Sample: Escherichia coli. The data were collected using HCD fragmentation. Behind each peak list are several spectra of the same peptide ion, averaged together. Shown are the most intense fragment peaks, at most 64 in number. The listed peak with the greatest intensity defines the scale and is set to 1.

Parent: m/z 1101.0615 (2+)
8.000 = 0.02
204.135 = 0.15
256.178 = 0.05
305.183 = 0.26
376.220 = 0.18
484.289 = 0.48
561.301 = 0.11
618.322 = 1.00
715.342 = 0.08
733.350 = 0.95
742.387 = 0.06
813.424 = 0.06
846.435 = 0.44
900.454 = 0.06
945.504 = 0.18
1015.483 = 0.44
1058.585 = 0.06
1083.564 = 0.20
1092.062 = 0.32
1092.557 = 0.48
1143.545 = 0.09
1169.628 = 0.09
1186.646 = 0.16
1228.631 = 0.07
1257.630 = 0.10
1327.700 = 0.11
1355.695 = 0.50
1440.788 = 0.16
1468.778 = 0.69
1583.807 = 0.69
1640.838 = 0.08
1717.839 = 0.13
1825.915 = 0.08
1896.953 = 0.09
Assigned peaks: 204.14: y2 +GK, 305.18: y3 +T, 376.22: y4 +A, 561.30: y6 +GQ, 618.32: y7 +G, 733.35: y8 +N(+0.98), 846.44: y9 +I, 945.50: y10 +V, 1058.59: y11 +L, 1186.65: y12 +Q, 1717.84: y18, 256.18: b2 +VR, 484.29: b4 +LD, 742.39: b7 +GSN, 813.42: b8 +A, 900.45: b9 +S, 1015.48: b10 +D, 1143.55: b11 +Q, 1355.70: b13 +LV, 1468.78: b14 +I, 1583.81: b15 +N(+0.98), 1640.84: b16 +G, 1825.92: b18 +GQ, 1896.95: b19 +A, 715.34: y8-H2O, 1169.63: y12-NH3, 1327.70: a13, 1440.79: a14, 1092.06: prec-H2O^2, 1092.56: prec-NH3^2
Shortlist:
* VRLDGSNASDQLVIN(+0.98)GGQATGK 99%
Mods: deamidation on N15
Calculated mass: 2200.1084 Da